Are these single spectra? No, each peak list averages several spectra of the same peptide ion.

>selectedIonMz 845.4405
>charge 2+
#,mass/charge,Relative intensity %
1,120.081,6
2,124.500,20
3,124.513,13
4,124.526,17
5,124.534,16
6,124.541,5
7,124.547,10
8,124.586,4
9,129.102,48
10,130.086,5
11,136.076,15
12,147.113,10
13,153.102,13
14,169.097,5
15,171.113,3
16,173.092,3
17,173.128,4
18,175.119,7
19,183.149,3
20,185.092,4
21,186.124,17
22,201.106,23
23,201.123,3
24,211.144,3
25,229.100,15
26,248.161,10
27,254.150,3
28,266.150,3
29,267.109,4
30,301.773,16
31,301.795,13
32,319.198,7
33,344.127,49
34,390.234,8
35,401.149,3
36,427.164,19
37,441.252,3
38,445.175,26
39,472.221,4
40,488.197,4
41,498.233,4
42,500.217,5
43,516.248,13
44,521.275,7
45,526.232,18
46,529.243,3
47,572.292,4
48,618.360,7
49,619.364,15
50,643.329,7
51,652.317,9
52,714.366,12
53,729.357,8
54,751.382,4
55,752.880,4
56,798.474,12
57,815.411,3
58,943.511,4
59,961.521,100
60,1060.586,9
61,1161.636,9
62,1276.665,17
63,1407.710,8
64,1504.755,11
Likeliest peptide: GKPMDTVPLVMMAATK
Assignment confidence: 0.55
Alternative assignments: KGPMDTVPLVMMAATK (confidence 0.35)
Annotated peaks for the first candidate: 129.102 y1-H2O; 130.086 y1-NH3; 147.113 y1; 169.097 b2-NH3; 186.124 b2; 248.161 y2; 266.150 b3-NH3; 319.198 y3; 344.127 internal PMD; 390.234 y4; 441.252 internal PLVM; 445.175 internal PMDT; 472.221 internal KPMD; 521.275 y5; 529.243 b5; 572.292 internal PLVMM; 643.329 internal PLVMMA; 652.317 y6; 729.357 b7; 751.382 y7; 752.880 y14^2; 943.511 y9-H2O; 961.521 y9; 1060.586 y10; 1161.636 y11; 1276.665 y12; 1407.710 y13; 1504.755 y14

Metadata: Biological source: Escherichia coli. The technique used to fragment the peptides was HCD.